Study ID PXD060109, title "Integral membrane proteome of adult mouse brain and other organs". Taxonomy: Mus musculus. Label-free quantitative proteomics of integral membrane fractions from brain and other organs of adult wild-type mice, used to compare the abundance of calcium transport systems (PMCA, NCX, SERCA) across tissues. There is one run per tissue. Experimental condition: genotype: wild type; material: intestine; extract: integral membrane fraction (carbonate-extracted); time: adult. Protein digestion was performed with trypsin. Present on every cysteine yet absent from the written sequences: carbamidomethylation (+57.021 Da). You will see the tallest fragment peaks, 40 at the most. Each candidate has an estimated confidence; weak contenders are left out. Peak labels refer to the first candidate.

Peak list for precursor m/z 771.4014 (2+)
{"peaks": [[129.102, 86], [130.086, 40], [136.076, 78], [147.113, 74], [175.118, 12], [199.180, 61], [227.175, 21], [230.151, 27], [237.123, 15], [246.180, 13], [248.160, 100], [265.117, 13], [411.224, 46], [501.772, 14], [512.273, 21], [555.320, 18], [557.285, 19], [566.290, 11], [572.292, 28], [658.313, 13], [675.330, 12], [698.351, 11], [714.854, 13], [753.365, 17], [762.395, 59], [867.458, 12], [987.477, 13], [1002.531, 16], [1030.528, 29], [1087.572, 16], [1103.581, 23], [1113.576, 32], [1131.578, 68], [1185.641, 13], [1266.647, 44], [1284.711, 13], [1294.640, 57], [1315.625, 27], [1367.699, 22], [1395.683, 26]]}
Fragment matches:
m/z 129.102: y1-18
m/z 130.086: y1-17
m/z 136.076: immonium Y
m/z 147.113: y1
m/z 199.180: a2
m/z 227.175: b2
m/z 230.151: y2-18
m/z 237.123: internal TY-28
m/z 248.160: y2
m/z 265.117: internal TY
m/z 411.224: y3
m/z 512.273: y4
m/z 555.320: b5
m/z 557.285: b10-18(2+)
m/z 566.290: b10(2+)
m/z 572.292: y9(2+)
m/z 658.313: y11(2+)
m/z 675.330: y5
m/z 698.351: b12(2+)
m/z 714.854: y12(2+)
m/z 762.395: p-18(2+)
m/z 867.458: b8
m/z 987.477: y8
m/z 1002.531: a9
m/z 1030.528: b9
m/z 1103.581: a10
m/z 1113.576: b10-18
m/z 1131.578: b10
m/z 1266.647: a11
m/z 1294.640: b11
m/z 1315.625: y11
m/z 1367.699: a12
m/z 1395.683: b12
Proposed peptide: LIGDRPNTYTYTK
Chance of being right: 99%
Mods: none
Molecular formula: C69H108N18O22
Source protein: Fatty acyl-CoA reductase 2 (Far2, Q7TNT2)
Precursor neutral mass: 1540.788 Da
Residues whose order the peaks leave open: G3-D4, P6-T8